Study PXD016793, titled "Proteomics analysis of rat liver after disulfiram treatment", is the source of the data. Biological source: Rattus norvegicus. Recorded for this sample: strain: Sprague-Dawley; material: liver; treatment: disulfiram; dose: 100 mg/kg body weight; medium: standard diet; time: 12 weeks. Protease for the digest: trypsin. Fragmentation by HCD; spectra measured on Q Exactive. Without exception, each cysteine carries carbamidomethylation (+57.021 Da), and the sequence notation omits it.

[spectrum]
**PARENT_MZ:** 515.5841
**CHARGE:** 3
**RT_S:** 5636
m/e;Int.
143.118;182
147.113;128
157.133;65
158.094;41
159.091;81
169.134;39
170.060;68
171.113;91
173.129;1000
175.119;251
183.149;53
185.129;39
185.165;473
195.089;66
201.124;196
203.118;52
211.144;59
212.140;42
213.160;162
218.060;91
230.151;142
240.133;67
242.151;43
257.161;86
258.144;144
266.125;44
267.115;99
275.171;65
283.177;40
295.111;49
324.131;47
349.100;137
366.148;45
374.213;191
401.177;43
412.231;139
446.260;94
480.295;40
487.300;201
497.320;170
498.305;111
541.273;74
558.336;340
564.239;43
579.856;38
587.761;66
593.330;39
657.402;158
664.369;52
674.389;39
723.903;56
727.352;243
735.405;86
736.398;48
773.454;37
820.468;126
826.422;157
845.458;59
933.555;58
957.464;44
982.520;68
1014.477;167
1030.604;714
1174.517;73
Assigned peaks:
* 147.113 = y1+ +K
* 275.171 = y2+ +Q
* 412.231 = y3+ +H
* 541.273 = y4+ +E
* 727.352 = y5+ +W
* 826.422 = y6+ +V
* 957.464 = y7+ +M
* 1014.477 = y8+ +G
* 1174.517 = y9+ +C
* 587.761 = y9++
* 201.124 = b2+ +SL
* 258.144 = b3+ +G
* 257.161 = y2-H2O+
* 240.133 = b3-H2O+
* 173.129 = a2+
* 230.151 = a3+
* 349.100 = CGM internal
* 159.091 = immonium W
Interpretation: SLGLCGMVWEHQK
Assignment confidence: confident
Modified residues: only the fixed ones; Mass error: +1.9 ppm; Matched intensity: 38%; Cleavages seen: 11 of 12; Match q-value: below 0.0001; Measured neutral mass: 1543.730 Da
Probably mixed in: M(+15.99)FAAFPTTK/2 at m/z 515.26, with b2+ 295.111, b3+ 366.148, y4+ 446.260, y5+ 593.330, y6+ 664.369, y7+ 735.405